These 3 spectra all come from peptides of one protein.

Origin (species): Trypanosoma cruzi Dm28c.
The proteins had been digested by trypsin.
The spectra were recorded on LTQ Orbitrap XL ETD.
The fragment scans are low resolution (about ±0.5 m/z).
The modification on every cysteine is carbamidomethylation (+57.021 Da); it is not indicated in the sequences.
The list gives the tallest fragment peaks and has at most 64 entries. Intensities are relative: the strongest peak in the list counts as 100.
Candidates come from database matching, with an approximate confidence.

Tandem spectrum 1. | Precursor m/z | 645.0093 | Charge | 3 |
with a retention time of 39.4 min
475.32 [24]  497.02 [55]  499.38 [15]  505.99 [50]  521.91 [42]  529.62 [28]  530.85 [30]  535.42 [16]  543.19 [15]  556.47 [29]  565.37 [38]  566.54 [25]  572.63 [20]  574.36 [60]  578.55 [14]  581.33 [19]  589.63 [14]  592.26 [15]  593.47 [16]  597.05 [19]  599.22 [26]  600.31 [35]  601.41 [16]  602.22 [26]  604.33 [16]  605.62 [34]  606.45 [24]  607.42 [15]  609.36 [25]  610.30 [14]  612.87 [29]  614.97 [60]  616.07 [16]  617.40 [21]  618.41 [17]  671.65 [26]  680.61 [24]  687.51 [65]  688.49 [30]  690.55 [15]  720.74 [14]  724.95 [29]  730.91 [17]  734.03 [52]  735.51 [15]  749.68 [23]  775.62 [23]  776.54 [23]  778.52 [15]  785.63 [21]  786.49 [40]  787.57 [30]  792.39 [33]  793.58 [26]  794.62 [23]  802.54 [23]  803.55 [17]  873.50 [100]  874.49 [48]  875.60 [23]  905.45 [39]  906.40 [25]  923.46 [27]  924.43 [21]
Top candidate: EAEHSNAAIHSVIVGAVTK 99%
Ion assignments:
475.32 [24](y5)  497.02 [55](?)  499.38 [15](?)  505.99 [50](y10²⁺)  521.91 [42](?)  529.62 [28](?)  530.85 [30](b10²⁺)  535.42 [16](?)  543.19 [15](?)  556.47 [29](?)  565.37 [38](?)  566.54 [25](?)  572.63 [20](?)  574.36 [60](y6)  578.55 [14](?)  581.33 [19](?)  589.63 [14](?)  592.26 [15](?)  593.47 [16](?)  597.05 [19](?)  599.22 [26](?)  600.31 [35](?)  601.41 [16](?)  602.22 [26](?)  604.33 [16](?)  605.62 [34](?)  606.45 [24](?)  607.42 [15](?)  609.36 [25](?)  610.30 [14](?)  612.87 [29](?)  614.97 [60](?)  616.07 [16](?)  617.40 [21](?)  618.41 [17](?)  671.65 [26](?)  680.61 [24](?)  687.51 [65](y7)  688.49 [30](y7 iso1)  690.55 [15](y14²⁺)  720.74 [14](?)  724.95 [29](?)  730.91 [17](?)  734.03 [52](y15²⁺)  735.51 [15](?)  749.68 [23](?)  775.62 [23](?)  776.54 [23](?)  778.52 [15](?)  785.63 [21](?)  786.49 [40](y8)  787.57 [30](?)  792.39 [33](?)  793.58 [26](?)  794.62 [23](?)  802.54 [23](y16²⁺)  803.55 [17](?)  873.50 [100](y9)  874.49 [48](y9 iso1)  875.60 [23](?)  905.45 [39](?)  906.40 [25](?)  923.46 [27](b9)  924.43 [21](?)

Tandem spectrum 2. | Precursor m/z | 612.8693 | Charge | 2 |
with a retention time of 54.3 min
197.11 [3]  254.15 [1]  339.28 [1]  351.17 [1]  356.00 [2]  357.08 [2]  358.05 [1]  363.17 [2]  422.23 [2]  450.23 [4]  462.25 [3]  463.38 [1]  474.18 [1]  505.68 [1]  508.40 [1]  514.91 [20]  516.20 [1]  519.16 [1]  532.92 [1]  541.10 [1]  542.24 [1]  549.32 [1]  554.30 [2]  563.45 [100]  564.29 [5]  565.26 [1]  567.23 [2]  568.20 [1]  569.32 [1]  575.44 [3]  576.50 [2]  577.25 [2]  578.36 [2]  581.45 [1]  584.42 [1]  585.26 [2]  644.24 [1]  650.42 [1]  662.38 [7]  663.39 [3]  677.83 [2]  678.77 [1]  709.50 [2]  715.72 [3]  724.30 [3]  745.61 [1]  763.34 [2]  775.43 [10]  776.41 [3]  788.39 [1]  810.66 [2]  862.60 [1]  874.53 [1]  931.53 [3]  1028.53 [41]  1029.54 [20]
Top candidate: VPPGVISLVTSR 98%
Ion assignments:
197.11 [3](b2)  254.15 [1](?)  339.28 [1](?)  351.17 [1](?)  356.00 [2](?)  357.08 [2](?)  358.05 [1](?)  363.17 [2](?)  422.23 [2](?)  450.23 [4](b5)  462.25 [3](y4)  463.38 [1](?)  474.18 [1](?)  505.68 [1](?)  508.40 [1](?)  514.91 [20](y10²⁺)  516.20 [1](?)  519.16 [1](?)  532.92 [1](?)  541.10 [1](?)  542.24 [1](?)  549.32 [1](?)  554.30 [2](?)  563.45 [100](y11²⁺ or b6)  564.29 [5](?)  565.26 [1](?)  567.23 [2](?)  568.20 [1](?)  569.32 [1](?)  575.44 [3](y5)  576.50 [2](?)  577.25 [2](?)  578.36 [2](?)  581.45 [1](?)  584.42 [1](?)  585.26 [2](?)  644.24 [1](?)  650.42 [1](?)  662.38 [7](y6)  663.39 [3](y6 iso1)  677.83 [2](?)  678.77 [1](?)  709.50 [2](?)  715.72 [3](?)  724.30 [3](?)  745.61 [1](?)  763.34 [2](?)  775.43 [10](y7)  776.41 [3](y7 iso1)  788.39 [1](?)  810.66 [2](?)  862.60 [1](?)  874.53 [1](?)  931.53 [3](y9)  1028.53 [41](y10)  1029.54 [20](y10 iso1)

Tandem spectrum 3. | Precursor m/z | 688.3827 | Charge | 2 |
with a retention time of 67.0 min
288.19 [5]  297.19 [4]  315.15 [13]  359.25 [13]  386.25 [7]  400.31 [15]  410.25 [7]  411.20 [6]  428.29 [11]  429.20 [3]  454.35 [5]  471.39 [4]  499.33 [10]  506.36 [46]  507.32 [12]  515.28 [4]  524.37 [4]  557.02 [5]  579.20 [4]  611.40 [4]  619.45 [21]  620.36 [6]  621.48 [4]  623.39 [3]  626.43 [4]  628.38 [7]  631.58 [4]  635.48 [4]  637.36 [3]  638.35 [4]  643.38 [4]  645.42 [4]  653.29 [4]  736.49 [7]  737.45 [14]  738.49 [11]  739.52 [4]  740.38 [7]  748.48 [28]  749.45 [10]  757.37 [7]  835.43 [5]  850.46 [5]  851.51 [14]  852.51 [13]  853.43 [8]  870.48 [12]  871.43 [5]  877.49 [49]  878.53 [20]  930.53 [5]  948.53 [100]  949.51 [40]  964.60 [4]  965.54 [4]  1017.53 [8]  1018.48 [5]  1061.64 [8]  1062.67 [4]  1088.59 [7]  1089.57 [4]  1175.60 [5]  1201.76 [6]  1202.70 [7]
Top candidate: ISNIAEEIFALR 99%
Ion assignments:
288.19 [5](y2)  297.19 [4](b3-H2O)  315.15 [13](b3)  359.25 [13](y3)  386.25 [7](?)  400.31 [15](a4)  410.25 [7](b4-H2O)  411.20 [6](?)  428.29 [11](b4)  429.20 [3](b4 iso1)  454.35 [5](?)  471.39 [4](a5)  499.33 [10](b5)  506.36 [46](y4)  507.32 [12](y4 iso1)  515.28 [4](?)  524.37 [4](?)  557.02 [5](?)  579.20 [4](?)  611.40 [4](b6-NH3)  619.45 [21](y5)  620.36 [6](y5 iso1)  621.48 [4](?)  623.39 [3](?)  626.43 [4](?)  628.38 [7](b6)  631.58 [4](?)  635.48 [4](?)  637.36 [3](?)  638.35 [4](?)  643.38 [4](?)  645.42 [4](?)  653.29 [4](?)  736.49 [7](?)  737.45 [14](?)  738.49 [11](?)  739.52 [4](?)  740.38 [7](b7-NH3)  748.48 [28](y6)  749.45 [10](y6 iso1)  757.37 [7](b7)  835.43 [5](?)  850.46 [5](?)  851.51 [14](?)  852.51 [13](?)  853.43 [8](?)  870.48 [12](b8)  871.43 [5](b8 iso1)  877.49 [49](y7)  878.53 [20](y7 iso1)  930.53 [5](y8-H2O)  948.53 [100](y8)  949.51 [40](y8 iso1)  964.60 [4](?)  965.54 [4](?)  1017.53 [8](b9)  1018.48 [5](b9 iso1)  1061.64 [8](y9)  1062.67 [4](y9 iso1)  1088.59 [7](b10)  1089.57 [4](b10 iso1)  1175.60 [5](y10)  1201.76 [6](b11)  1202.70 [7](?)

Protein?
Delta-1-pyrroline-5-carboxylate synthase (TCDM_02659, V5B5L8).

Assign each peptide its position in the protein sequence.
ISNIAEEIFALR (49-60), EAEHSNAAIHSVIVGAVTK (458-476), VPPGVISLVTSR (482-493).

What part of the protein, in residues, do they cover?
Coverage 6% (43/752 residues).